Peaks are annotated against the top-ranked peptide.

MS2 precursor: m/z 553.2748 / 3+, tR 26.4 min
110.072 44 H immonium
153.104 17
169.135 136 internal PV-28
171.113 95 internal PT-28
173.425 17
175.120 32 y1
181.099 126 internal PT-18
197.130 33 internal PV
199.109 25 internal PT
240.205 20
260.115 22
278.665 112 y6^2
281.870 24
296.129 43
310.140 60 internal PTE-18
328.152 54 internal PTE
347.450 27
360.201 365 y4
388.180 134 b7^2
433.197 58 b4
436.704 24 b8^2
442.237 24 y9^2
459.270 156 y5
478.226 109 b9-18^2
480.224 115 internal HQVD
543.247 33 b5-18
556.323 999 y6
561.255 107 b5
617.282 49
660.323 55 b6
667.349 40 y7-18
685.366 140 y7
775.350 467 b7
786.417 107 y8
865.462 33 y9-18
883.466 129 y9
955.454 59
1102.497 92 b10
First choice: ASHHQVDPTEPVGGAR
Posterior probability: 99%
Modifications: none
Order not shown by the fragments: A1-H4, G13-A15

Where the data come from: The sample under study is from Homo sapiens. Peptide fragmentation: HCD.